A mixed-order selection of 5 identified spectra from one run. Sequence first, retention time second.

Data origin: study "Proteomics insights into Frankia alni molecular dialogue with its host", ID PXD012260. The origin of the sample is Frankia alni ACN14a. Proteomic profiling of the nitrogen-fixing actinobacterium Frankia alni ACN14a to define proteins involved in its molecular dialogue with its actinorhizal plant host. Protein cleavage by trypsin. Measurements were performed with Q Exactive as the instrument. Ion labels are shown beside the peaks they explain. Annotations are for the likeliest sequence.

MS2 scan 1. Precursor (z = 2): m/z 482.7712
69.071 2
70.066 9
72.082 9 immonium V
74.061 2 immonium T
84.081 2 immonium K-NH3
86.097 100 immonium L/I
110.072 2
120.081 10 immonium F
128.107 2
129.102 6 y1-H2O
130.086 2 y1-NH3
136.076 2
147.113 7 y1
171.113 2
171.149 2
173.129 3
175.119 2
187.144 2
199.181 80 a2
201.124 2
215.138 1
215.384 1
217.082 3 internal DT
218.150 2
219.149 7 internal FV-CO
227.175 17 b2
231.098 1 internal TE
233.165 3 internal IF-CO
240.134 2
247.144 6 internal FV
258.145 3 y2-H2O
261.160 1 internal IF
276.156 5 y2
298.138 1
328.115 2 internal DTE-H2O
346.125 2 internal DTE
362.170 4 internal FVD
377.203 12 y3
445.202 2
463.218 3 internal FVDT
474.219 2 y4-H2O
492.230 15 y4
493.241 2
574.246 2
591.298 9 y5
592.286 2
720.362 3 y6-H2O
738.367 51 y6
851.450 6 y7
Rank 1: IIFVDTEK
Match confidence: firm
RT (min): 39.5

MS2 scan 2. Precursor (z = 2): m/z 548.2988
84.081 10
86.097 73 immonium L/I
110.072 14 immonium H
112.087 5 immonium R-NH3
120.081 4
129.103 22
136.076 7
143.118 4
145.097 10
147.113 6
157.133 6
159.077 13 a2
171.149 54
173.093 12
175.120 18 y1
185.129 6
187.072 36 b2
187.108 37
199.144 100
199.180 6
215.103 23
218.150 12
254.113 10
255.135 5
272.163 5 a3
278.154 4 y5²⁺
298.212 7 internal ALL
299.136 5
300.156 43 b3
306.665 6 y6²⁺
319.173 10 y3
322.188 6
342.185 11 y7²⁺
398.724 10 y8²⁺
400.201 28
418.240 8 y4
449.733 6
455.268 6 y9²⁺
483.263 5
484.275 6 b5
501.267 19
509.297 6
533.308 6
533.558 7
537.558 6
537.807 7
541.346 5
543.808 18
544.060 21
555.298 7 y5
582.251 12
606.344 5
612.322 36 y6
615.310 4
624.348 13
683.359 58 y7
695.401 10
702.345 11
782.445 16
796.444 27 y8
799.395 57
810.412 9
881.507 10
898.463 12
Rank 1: DALLAGHVGSR
Match confidence: firm
RT (min): 26.2

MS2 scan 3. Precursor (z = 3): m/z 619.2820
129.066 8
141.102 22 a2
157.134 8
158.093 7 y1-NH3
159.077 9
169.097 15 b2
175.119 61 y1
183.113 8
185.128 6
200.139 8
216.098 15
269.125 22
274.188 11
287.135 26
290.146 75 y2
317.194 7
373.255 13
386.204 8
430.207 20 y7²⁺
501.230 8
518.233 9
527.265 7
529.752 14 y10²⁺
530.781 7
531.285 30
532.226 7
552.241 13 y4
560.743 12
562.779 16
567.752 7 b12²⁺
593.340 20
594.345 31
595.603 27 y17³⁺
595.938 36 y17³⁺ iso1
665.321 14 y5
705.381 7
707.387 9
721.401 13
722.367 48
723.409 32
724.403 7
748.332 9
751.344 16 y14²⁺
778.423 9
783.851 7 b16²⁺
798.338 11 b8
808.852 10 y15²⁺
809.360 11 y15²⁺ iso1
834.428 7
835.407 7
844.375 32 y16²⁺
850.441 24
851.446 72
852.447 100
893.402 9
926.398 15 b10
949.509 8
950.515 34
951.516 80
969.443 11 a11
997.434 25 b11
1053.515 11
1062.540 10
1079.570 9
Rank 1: APADGDRDAGAHGIFDDR
Match confidence: firm
Further peaks fit a co-eluting peptide: ASQVEQGYVVR, 2+, precursor 618.32. Ions: 159.08 is b2, 274.19 is y2, 287.14 is b3, 373.26 is y3, 386.20 is b4, 593.34 is y5, 721.40 is y6, 850.44 is y7, 949.51 is y8
RT (min): 25.0

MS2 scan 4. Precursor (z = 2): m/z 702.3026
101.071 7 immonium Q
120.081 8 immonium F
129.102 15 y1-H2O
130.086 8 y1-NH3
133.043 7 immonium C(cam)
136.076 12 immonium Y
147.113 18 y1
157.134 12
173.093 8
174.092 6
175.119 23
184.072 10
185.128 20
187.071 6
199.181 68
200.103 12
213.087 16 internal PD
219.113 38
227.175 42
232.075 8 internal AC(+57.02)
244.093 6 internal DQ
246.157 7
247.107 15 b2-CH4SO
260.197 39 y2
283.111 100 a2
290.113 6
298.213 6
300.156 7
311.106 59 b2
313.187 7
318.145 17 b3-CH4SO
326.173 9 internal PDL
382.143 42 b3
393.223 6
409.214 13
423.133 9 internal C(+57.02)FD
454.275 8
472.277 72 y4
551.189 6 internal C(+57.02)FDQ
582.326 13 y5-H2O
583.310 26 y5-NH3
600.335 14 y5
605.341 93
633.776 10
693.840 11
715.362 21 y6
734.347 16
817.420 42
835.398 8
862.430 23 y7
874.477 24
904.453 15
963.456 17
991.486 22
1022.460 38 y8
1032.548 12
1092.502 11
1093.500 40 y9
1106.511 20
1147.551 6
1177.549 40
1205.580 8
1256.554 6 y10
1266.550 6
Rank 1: M(+15.99)YAC(+57.02)FDQPDLK
Match confidence: firm
Further peaks fit a co-eluting peptide: LLADSSPDPVYAR, 2+, precursor 702.36. Ions: 175.12 is y1, 227.18 is b2, 246.16 is y2, 298.21 is b3, 605.34 is y5, 817.42 is y7, 904.45 is y8, 991.49 is y9, 1106.51 is y10, 1177.55 is y11
RT (min): 37.9

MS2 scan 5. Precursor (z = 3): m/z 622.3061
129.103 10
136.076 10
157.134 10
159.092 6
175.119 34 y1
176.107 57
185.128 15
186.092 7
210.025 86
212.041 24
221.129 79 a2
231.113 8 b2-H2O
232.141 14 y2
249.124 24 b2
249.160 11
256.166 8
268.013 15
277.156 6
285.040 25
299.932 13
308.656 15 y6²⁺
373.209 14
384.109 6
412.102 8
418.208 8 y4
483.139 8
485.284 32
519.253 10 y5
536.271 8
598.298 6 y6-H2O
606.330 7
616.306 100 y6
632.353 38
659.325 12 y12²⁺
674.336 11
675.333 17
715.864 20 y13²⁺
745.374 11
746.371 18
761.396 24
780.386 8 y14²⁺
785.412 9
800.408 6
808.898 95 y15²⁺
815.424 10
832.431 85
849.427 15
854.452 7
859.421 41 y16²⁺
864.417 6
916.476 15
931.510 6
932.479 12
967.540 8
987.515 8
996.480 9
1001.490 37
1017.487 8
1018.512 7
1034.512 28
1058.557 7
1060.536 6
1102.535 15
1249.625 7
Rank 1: FTGELTRLDTDPTGEGR
Match confidence: firm
RT (min): 37.5